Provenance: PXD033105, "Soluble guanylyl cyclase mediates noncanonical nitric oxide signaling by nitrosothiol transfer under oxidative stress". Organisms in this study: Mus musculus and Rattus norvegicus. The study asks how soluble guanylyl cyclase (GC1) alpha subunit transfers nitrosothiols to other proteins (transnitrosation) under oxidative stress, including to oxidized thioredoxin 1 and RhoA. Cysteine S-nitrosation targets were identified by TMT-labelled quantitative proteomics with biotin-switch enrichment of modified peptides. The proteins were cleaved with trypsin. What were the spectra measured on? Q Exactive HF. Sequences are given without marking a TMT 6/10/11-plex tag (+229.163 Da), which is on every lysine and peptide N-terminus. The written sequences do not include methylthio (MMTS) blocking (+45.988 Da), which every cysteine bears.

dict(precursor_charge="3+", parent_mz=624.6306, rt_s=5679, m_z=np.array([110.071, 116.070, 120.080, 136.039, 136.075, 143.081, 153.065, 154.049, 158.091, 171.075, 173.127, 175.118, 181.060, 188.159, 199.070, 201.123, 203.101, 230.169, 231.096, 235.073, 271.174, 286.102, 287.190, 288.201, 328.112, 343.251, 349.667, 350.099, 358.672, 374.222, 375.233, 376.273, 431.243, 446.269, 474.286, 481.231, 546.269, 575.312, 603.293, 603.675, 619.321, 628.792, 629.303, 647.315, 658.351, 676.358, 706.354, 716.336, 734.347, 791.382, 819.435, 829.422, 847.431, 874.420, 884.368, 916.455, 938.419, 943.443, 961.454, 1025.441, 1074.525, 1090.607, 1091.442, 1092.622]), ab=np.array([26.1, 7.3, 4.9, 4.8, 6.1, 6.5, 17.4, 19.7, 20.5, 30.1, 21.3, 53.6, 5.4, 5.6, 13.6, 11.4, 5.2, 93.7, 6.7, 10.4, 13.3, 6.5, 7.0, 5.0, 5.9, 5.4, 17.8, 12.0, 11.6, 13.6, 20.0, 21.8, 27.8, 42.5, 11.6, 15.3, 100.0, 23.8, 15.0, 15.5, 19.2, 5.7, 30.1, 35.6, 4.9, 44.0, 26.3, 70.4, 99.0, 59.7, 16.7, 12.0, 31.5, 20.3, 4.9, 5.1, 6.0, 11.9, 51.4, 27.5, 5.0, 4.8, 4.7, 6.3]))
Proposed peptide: GSGDTSISM(ox)DTEASIR 99%
Formula: C71[13C]4H127N20[15N]O32S
Monoisotopic mass: 1870.8781 Da
Error: -4.4 ppm
Residues the ladder does not order: none
Peak identities: y1 175.118, y2 288.201, y3 375.233, y4 446.269, y5 575.312, y6 676.358, y7 791.382, y8 938.419, b1 287.190, b2 374.222, b3 431.243, b4 546.269, b5 647.315, b6 734.347, b7 847.431, y1-NH3 158.091, y2-NH3 271.174, y6-H2O 658.351, y8-CH4SO 874.420, y9-CH4SO 961.454, b5-H2O 629.303, b6-H2O 716.336, b7-H2O 829.422, b8-H2O 916.455, a5 619.321, a6 706.354, a7 819.435, parent-CH4SO(3+) 603.293, int(SI-CO) 173.127, int(SI) 201.123, int(TE-CO) 203.101, int(TE) 231.096, int(SM(ox)) 235.073, int(SM(ox)D) 350.099, tag ion 230.169